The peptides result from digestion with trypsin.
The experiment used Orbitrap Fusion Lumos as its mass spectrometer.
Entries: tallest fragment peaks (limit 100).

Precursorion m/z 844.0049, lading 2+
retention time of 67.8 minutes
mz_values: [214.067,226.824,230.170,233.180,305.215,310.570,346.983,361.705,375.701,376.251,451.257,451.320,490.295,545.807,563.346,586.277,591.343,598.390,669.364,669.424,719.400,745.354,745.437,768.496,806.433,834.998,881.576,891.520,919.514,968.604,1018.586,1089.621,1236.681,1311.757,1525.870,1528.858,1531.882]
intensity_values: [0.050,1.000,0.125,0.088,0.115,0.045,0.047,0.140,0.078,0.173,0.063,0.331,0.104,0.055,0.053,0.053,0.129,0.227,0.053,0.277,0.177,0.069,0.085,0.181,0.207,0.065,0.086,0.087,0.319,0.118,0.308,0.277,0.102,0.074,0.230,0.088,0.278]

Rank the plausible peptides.
(tmtpro)-ANTQSLVAFK(tmtpro) - confident, 99%

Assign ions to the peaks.
cleaved tag (305.215) | b1 (376.251) | y1 (451.320) | b2 (490.295) | a3 (563.346) | b3 (591.343) | y2 (598.390) | y3 (669.424) | b4 (719.400) | y4 (768.496) | b5 (806.433) | precursor-H2O++ (834.998) | y5 (881.576) | a6 (891.520) | b6 (919.514) | y6 (968.604) | b7 (1018.586) | b8 (1089.621) | b9 (1236.681) | y9 (1311.757)

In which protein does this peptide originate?
Uncharacterized protein (Bd3438, Q6MHU8), residues 221 to 230.

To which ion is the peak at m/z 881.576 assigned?
Peak at m/z 881.576, assigned y5: the last 5 residues (LVAFK), charge 1+.

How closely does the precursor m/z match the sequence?
Taking 844.0054 as the calculated m/z, the error equals -0.5 ppm.

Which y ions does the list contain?
y1, y2, y3, y4, y5, y6 and y9.